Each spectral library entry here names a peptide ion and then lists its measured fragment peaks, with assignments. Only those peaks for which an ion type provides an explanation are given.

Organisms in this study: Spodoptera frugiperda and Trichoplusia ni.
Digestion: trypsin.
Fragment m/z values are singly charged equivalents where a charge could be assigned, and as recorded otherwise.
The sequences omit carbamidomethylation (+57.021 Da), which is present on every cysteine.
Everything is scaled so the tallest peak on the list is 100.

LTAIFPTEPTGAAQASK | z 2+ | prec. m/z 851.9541
120.081[20] "imm. F"
129.102[6] "y1-H2O"
147.113[7] "y1"
157.133[15] "int AI-CO"
171.113[5] "int PT-CO"
173.092[7] "int TA"
181.097[6] "int PT-H2O"
185.128[7] "int AI"
187.144[5] "a2"
197.128[37] "b2-H2O"
199.108[8] "int PT"
215.139[11] "b2"
233.164[7] "int IF-CO"
234.144[6] "y2"
261.160[11] "int IF"
268.165[100] "b3-H2O"
286.176[50] "b3"
305.181[6] "y3"
310.139[11] "int PTE-H2O"
327.166[4] "int PTGA"
328.149[9] "int PTE"
332.197[5] "int AIF"
371.265[27] "a4"
398.202[8] "int PTGAA"
399.260[12] "b4"
415.231[24] "y4-H2O"
415.721[3] "y9++"
433.243[19] "y4"
504.278[13] "y5"
526.259[11] "int PTGAAQ"
575.316[5] "y6"
632.336[12] "y7"
812.426[3] "y9-H2O"
830.435[67] "y9"
941.464[5] "y10-H2O"
959.478[11] "y10"
1060.527[12] "y11"
1139.564[12] "y12-H2O"
1157.578[91] "y12"
1304.646[31] "y13"
How sure: 99%

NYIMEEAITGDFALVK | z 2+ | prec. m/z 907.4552
120.081[15] "imm. F"
129.102[9] "y1-H2O"
130.086[9] "y1-NH3"
136.076[22] "imm. Y"
147.113[16] "y1"
185.129[4] "int AI"
217.137[8] "int IM-CO"
219.113[4] "int FA"
245.132[6] "int IM"
246.181[12] "y2"
249.160[3] "int YI-CO"
250.119[100] "a2"
259.092[4] "int EE"
261.091[16] "b2-NH3"
274.103[4] "int TGD"
277.156[3] "int YI"
278.114[71] "b2"
320.125[3] "int GDF"
330.129[8] "int EEA"
332.198[6] "int FAL"
334.140[3] "int DFA"
359.265[12] "y3"
363.204[3] "a3"
373.187[7] "b3-H2O"
374.171[12] "b3-NH3"
387.187[4] "int ITGD"
390.133[7] "int MEE"
391.199[73] "b3"
430.303[11] "y4"
461.171[10] "int MEEA"
577.372[18] "y5"
749.419[16] "y7"
850.467[19] "y8"
963.553[14] "y9"
1034.589[14] "y10"
1163.633[10] "y11"
1292.671[10] "y12"
1423.716[13] "y13"
How sure: 99%

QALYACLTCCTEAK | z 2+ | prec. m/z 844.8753
129.102[16] "y1-H2O"
130.086[10] "y1-NH3"
133.043[14] "imm. C(cam)"
136.076[100] "imm. Y"
147.113[19] "y1"
172.108[35] "a2"
182.093[31] "b2-H2O"
183.077[10] "b2-NH3"
200.103[60] "b2"
218.150[17] "y2"
232.075[7] "int AC"
235.108[5] "int YA"
249.160[11] "int LY-CO"
262.084[27] "int TC"
277.154[9] "int LY"
295.177[17] "b3-H2O"
296.159[26] "b3-NH3"
313.187[68] "b3"
329.182[9] "y3-H2O"
348.191[7] "int ALY"
357.159[6] "int CLT-H2O"
375.168[76] "int CLT"
395.139[7] "int YAC"
448.242[15] "y4"
458.240[7] "b4-H2O"
459.224[18] "b4-NH3"
476.247[9] "b4"
608.270[21] "y5"
768.299[27] "y6"
869.348[38] "y7"
982.432[20] "y8"
1142.461[35] "y9"
1376.565[18] "y11"
1489.649[10] "y12"
How sure: 99%

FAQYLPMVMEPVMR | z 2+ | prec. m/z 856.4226
120.081[19] "imm. F"
136.076[6] "imm. Y"
175.119[10] "y1"
191.118[5] "a2"
200.103[7] "int AQ"
219.113[9] "b2"
229.099[3] "int PM"
249.160[3] "int YL-CO"
264.134[4] "int QY-CO"
277.154[7] "int YL"
292.129[5] "int QY"
328.168[6] "int PMV"
347.171[24] "b3"
363.165[6] "int AQY"
405.213[4] "int QYL"
482.239[4] "a4"
485.256[5] "y4-NH3"
502.281[19] "y4"
510.235[6] "b4"
588.250[3] "int PMVME"
631.323[3] "y5"
762.363[6] "y6"
861.433[5] "y7"
992.469[3] "y8"
1072.500[4] "y9-NH3"
1089.525[100] "y9"
1202.610[11] "y10"
1365.674[8] "y11"
How sure: 99%

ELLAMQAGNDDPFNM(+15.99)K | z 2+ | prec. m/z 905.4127
120.081[38] "imm. F"
129.102[55] "y1-H2O"
130.086[19] "y1-NH3"
147.113[33] "y1"
215.139[86] "a2"
225.124[19] "b2-H2O"
243.134[100] "b2"
294.148[17] "y2"
338.207[57] "b3-H2O"
356.218[45] "b3"
408.192[27] "y3"
409.245[31] "b4-H2O"
427.255[30] "b4"
588.314[94] "y5-CH4SO"
652.308[96] "y5"
1053.437[20] "y9"
1060.470[32] "y10-CH4SO"
1124.472[23] "y10"
How sure: 99%